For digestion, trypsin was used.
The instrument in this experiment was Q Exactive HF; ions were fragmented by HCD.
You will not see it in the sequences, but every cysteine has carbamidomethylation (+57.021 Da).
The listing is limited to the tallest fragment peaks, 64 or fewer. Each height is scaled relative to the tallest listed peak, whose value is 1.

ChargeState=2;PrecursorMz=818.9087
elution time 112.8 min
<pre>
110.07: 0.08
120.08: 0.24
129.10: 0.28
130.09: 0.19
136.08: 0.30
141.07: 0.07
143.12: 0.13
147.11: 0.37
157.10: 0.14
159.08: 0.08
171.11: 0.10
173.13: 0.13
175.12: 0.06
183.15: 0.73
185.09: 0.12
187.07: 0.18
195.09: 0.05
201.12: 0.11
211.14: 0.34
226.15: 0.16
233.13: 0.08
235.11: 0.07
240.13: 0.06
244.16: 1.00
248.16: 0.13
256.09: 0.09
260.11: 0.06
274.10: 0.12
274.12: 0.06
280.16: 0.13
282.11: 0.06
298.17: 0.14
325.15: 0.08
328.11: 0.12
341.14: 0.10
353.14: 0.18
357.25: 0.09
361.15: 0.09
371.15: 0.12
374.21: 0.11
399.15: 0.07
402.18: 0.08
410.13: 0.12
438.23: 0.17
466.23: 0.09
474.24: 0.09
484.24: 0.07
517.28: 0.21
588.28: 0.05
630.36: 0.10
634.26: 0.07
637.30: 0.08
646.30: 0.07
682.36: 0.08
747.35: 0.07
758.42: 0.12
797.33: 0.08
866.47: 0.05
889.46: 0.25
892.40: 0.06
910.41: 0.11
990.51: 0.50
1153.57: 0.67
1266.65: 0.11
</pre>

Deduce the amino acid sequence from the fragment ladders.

With m/z 818.9087 and charge 2+, the precursor has a neutral mass of 1635.803 Da.

Reading from the C-terminal end, the y series starts at water plus a proton (19.018):
y1 147.11: +128.09 = K
y2 244.16: +97.05 = P
y3 357.25: +113.09 = L/I
y4 517.28: +160.03 = C(+57.02)
y5 630.36: +113.08 = L/I
y6 758.42: +128.06 = Q
y7 889.46: +131.04 = M
y8 990.51: +101.05 = T
y9 1153.57: +163.06 = Y
y10 1266.65: +113.08 = L/I
MH+ exceeds the last y ion by 370.16, corresponding to an unassigned stretch

b fragments, read from the N-terminus, starting with one proton (1.007):
b ion 187.07: +186.06 = possibly W, or A + D, or E + G (order not shown)
b ion 274.10: +87.03 = S
b ion 371.15: +97.05 = P
b ion 484.24: +113.09 = L/I

These steps get as far as {186.06}SPLYTMQLCLPK, leaving the gaps open. L is written for L/I.

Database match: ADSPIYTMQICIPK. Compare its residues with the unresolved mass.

Gap 186.06 -> AD (186.064)
The peptide's calculated mass is 1635.800 Da.

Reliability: 99%
Fragment matches: 147.11: y1; 244.16: y2; 357.25: y3; 517.28: y4; 630.36: y5; 758.42: y6; 889.46: y7; 990.51: y8; 1153.57: y9; 1266.65: y10; 682.36: y11 2+; 187.07: b2; 274.10: b3; 371.15: b4; 484.24: b5; 129.10: y1-H2O; 130.09: y1-NH3; 226.15: y2-H2O; 256.09: b3-H2O; 353.14: b4-H2O; 466.23: b5-H2O; 159.08: a2; 157.10: internal SP-CO; 183.15: internal PI-CO; 185.09: internal SP; 211.14: internal PI; 260.11: internal MQ; 274.12: internal IC; 280.16: internal SPI-H2O; 298.17: internal SPI; 361.15: internal TMQ; 374.21: internal PIY; 402.18: internal QIC; 474.24: internal TMQI; 136.08: imm. Y